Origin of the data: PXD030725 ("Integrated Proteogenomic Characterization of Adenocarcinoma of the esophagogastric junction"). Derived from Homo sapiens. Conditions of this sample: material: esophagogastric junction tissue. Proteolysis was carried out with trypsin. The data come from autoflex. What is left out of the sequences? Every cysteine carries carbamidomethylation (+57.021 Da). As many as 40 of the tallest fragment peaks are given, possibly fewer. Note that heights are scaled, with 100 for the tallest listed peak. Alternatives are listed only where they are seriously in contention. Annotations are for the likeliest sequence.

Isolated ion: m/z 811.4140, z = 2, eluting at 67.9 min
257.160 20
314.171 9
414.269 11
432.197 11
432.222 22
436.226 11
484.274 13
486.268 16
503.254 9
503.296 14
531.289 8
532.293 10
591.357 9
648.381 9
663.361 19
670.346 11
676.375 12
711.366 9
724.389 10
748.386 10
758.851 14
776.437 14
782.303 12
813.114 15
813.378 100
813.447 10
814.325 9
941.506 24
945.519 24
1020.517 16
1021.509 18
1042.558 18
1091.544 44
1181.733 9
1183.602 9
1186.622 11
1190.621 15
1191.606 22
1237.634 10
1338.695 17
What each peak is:
  436.23 y4
  663.36 y6
  776.44 y7
  1020.52 y9
  1091.54 y10
  1190.62 y11
  432.22 b5
  531.29 b6
  1186.62 b12
  503.30 a6
Candidate: AGGVFVADEIQVGFGR, probability 90%
Monoisotopic mass: 1620.8260 Da | Precursor error: -7.7 ppm | Explained intensity: 27% | Source protein: 5-phosphohydroxy-L-lysine phospho-lyase (PHYKPL, Q8IUZ5)